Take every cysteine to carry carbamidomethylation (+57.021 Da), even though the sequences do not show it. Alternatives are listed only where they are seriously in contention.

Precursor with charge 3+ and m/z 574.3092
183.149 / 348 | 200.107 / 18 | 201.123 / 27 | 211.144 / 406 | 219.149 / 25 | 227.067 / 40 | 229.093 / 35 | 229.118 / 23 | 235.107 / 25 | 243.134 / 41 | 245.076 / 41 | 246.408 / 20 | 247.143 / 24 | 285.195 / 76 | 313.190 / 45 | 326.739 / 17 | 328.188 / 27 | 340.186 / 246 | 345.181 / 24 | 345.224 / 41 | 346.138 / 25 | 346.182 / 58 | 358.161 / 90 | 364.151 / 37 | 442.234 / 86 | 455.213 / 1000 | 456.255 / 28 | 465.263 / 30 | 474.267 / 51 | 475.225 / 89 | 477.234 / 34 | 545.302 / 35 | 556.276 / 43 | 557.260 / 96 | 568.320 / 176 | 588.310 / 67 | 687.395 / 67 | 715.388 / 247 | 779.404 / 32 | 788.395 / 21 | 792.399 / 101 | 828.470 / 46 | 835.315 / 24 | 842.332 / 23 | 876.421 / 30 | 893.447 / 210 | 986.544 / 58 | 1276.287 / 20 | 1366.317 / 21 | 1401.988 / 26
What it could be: {"RLPSNFITGFLEGRN": "99%"}
Modified residues: none; Elemental formula: C77H121N23O22; Calculated monoisotopic mass: 1719.9057 Da; Error: +0.1 ppm; Bond coverage: 8 of 14; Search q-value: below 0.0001; Protein: NADH-ubiquinone oxidoreductase B14 subunit-like protein (CTHT_0023140, G0S4Q3); Species: Chaetomium thermophilum
Fragment annotation:
  715.388 b_6
  893.447 y_8
  568.320 b_5
  792.399 y_7
  475.225 y_4
  588.310 y_5
  687.395 a_6
  346.182 y_3
  986.544 b_9
  828.470 b_7
  876.421 y_8-NH3
  465.263 b_8²⁺
  456.255 b_8-H2O²⁺

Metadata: The biological material was derived from Thermochaetoides thermophila. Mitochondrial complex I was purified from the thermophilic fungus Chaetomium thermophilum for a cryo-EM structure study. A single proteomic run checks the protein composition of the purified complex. Recorded for this sample: material: purified mitochondrial complex I. Cleavage enzyme: trypsin. Recorded with HCD fragmentation (instrument: Orbitrap Fusion Lumos).